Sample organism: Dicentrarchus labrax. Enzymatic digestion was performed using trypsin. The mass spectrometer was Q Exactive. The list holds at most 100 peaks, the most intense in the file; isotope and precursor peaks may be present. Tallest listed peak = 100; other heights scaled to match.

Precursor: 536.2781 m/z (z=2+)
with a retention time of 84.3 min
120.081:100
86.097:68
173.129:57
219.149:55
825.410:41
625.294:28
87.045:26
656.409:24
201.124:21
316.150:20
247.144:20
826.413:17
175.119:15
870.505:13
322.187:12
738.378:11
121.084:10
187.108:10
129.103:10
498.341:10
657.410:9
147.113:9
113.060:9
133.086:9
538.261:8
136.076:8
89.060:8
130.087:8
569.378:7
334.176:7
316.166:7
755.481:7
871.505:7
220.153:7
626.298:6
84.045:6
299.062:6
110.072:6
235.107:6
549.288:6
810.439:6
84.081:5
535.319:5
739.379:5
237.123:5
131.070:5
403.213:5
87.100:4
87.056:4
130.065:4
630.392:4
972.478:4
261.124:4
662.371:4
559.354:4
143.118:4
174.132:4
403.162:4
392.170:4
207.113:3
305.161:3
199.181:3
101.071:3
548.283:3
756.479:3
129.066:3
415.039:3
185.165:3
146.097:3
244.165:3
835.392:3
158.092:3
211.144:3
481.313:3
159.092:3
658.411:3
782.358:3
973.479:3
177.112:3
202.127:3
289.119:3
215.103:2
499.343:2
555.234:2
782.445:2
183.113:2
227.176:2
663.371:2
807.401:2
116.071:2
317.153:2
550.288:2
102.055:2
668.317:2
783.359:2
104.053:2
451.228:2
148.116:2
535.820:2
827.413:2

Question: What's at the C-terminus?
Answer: Arginine (R).

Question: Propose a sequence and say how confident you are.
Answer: VFSLSSEFR
Estimated probability: 99%
Not ruled out: n/a

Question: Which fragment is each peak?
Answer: 175.119 (y1) | 322.187 (y2) | 451.228 (y3) | 538.261 (y4) | 625.294 (y5) | 738.378 (y6) | 825.410 (y7) | 972.478 (y8) | 247.144 (b2) | 334.176 (b3) | 158.092 (y1-NH3) | 305.161 (y2-NH3) | 261.124 (y4-NH3^2) | 807.401 (y7-H2O) | 316.166 (b3-H2O) | 219.149 (a2) | 173.129 (int SL-CO) | 183.113 (int SL-H2O) | 201.124 (int SL) | 207.113 (int FS-CO) | 235.107 (int FS) | 84.045 (E-H2O immonium) | 86.097 (L/I immonium) | 102.055 (E immonium) | 120.081 (F immonium) | 87.100 (L/I immonium isotope) | 121.084 (F immonium isotope) | 174.132 (int SL-CO isotope) | 202.127 (int SL isotope) | 220.153 (a2 isotope) | 626.298 (y5 isotope) | 739.379 (y6 isotope) | 826.413 (y7 isotope) | 827.413 (y7 2nd isotope) | 973.479 (y8 isotope)

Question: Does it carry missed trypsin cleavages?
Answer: Missed sites: 0.

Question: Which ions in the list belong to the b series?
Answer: b2 and b3.

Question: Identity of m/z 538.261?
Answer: m/z 538.261 = y4; the last 4 residues (SEFR), charge 1+.